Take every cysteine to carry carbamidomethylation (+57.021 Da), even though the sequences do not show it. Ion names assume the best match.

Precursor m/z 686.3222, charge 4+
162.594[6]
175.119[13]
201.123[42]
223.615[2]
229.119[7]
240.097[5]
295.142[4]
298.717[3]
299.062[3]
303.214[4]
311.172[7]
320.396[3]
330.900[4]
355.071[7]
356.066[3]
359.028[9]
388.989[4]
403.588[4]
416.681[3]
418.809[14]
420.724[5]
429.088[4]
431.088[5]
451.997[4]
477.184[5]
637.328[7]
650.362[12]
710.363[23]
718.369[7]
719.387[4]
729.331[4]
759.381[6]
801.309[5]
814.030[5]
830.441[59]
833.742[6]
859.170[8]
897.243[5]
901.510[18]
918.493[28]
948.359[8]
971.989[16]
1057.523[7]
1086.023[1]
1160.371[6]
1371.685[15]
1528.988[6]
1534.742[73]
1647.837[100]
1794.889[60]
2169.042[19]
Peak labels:
y1 +R	175.119
y2 +K	303.214
y7	830.441
y12++	710.363
y13 +D	1534.742
y14 +L	1647.837
y15 +F	1794.889
y18++ +GN(deam)F	1057.523
y19++ +G	1086.023
b2 +DI	229.119
b8	801.309
b9 +F	948.359
a2	201.123
FF internal	295.142
Best hit: DIDNNGGN(deam)FFLDFENAKPTEAEKR (confidence 65%); or DIDNN(deam)GGNFFLDFENAKPTEAEKR (confidence 10%); or other (confidence 25%)
Precursor neutral mass: 2741.260 Da

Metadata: Sample species: Carassius carassius. Sample details: material: brain; extract: phosphopeptides (TiO2 enrichment). Cleaved with trypsin. Analysis was carried out on Q Exactive.